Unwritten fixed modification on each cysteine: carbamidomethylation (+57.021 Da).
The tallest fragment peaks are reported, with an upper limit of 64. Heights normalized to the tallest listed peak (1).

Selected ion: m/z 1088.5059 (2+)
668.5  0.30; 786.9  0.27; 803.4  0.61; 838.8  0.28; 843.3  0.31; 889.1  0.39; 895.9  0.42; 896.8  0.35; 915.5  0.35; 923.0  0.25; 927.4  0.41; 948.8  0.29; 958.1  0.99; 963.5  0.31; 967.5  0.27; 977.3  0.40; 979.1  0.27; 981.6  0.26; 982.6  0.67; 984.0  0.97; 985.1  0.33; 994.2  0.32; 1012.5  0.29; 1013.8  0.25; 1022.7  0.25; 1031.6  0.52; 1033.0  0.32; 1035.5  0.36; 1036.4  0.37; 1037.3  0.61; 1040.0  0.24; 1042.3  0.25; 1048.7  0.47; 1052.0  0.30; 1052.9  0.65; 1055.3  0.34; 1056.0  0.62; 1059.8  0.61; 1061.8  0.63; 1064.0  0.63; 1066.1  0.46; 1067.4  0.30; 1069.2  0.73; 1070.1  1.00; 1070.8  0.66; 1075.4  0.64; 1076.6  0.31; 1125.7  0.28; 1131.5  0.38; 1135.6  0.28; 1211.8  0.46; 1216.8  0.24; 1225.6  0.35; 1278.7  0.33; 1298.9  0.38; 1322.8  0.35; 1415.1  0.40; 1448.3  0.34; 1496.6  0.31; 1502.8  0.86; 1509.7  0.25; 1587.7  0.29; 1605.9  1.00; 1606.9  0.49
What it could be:
1) IVGDDAPGETWHMVFSTEGK (90%)
Cleavages seen: 6 of 19 | Protein match: Ferredoxin--NADP reductase, chloroplastic (KP509_04G111900, A0A8T2V472) | Neutral mass: 2174.997 Da
Annotated peaks:
668.5  0.30 y6 or b7; 786.9  0.27 none; 803.4  0.61 y14(2+); 838.8  0.28 y15(2+); 843.3  0.31 none; 889.1  0.39 none; 895.9  0.42 none; 896.8  0.35 none; 915.5  0.35 none; 923.0  0.25 none; 927.4  0.41 none; 948.8  0.29 none; 958.1  0.99 none; 963.5  0.31 none; 967.5  0.27 none; 977.3  0.40 none; 979.1  0.27 none; 981.6  0.26 none; 982.6  0.67 y18(2+); 984.0  0.97 none; 985.1  0.33 none; 994.2  0.32 none; 1012.5  0.29 none; 1013.8  0.25 none; 1022.7  0.25 none; 1031.6  0.52 none; 1033.0  0.32 none; 1035.5  0.36 y9; 1036.4  0.37 none; 1037.3  0.61 none; 1040.0  0.24 none; 1042.3  0.25 none; 1048.7  0.47 none; 1052.0  0.30 none; 1052.9  0.65 none; 1055.3  0.34 none; 1056.0  0.62 none; 1059.8  0.61 none; 1061.8  0.63 none; 1064.0  0.63 none; 1066.1  0.46 none; 1067.4  0.30 none; 1069.2  0.73 none; 1070.1  1.00 none; 1070.8  0.66 none; 1075.4  0.64 none; 1076.6  0.31 none; 1125.7  0.28 none; 1131.5  0.38 none; 1135.6  0.28 none; 1211.8  0.46 none; 1216.8  0.24 none; 1225.6  0.35 none; 1278.7  0.33 b12; 1298.9  0.38 none; 1322.8  0.35 y11; 1415.1  0.40 none; 1448.3  0.34 none; 1496.6  0.31 none; 1502.8  0.86 none; 1509.7  0.25 none; 1587.7  0.29 y14-H2O; 1605.9  1.00 y14; 1606.9  0.49 y14 iso1

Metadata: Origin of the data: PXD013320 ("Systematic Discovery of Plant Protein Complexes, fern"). The analysed material came from Ceratopteris richardii. Sample details: run type: fraction series; material: frond extract; extract: native extract, size exclusion chromatography. The protein sample was treated with trypsin for digestion. Source instrument: Orbitrap Fusion. Fragments were measured at unit resolution, so match them within 0.5 m/z.